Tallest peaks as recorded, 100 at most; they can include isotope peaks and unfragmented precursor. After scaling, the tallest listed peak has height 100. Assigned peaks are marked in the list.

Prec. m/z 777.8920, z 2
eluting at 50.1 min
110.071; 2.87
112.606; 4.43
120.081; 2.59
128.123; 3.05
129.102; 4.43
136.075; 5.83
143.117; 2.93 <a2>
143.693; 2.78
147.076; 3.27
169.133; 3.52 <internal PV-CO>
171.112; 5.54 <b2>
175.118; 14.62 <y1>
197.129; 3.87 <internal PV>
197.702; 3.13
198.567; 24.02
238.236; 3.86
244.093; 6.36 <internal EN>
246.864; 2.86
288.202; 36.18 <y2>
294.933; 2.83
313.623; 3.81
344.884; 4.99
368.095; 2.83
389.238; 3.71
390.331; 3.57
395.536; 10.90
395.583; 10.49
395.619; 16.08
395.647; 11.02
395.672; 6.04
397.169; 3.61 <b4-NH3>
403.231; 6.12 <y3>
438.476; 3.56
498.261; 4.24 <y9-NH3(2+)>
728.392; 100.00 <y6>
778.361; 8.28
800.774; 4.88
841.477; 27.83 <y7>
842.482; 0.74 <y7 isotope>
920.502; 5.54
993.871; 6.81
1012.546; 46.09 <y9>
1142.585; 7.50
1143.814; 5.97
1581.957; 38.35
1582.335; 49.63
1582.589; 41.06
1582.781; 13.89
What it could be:
1. LGENEGNLPVEDLR, very strong, 99%
Precursor error: +0.6 ppm
Measured neutral mass: 1553.769 Da

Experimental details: Material from Schistosoma mansoni was analysed. Protein digestion was performed with trypsin. Which instrument? Q Exactive HF.